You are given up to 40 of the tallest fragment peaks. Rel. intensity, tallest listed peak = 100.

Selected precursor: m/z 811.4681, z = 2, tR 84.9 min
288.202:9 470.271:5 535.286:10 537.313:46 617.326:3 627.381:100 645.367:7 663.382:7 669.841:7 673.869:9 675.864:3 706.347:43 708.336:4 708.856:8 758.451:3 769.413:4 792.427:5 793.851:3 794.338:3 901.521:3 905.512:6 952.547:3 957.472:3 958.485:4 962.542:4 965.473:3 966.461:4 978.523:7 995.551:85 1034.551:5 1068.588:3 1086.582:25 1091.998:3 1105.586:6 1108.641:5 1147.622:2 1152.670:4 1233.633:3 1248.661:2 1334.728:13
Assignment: RALESLPLDLPELR (90%)
Modified residues: none; Chemical formula: C72H124N20O22; Calculated mass: 1620.9199 Da; Share of listed intensity explained: 49%; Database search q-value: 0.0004; Observed mass: 1620.922 Da; Residues whose order the peaks leave open: R1-E4, S5-L6, P7-D9, P11-E12, L13-R14
Annotation: 627.381 y5; 995.551 b9; 1334.728 b12; 288.202 y2; 978.523 b9-NH3; 470.271 b4; 1108.641 b10; 1152.670 y10; 952.547 y8

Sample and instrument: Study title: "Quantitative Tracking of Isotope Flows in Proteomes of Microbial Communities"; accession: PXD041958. Digestion was done with trypsin. Spectra were acquired by CID fragmentation; the instrument was LTQ Orbitrap Velos.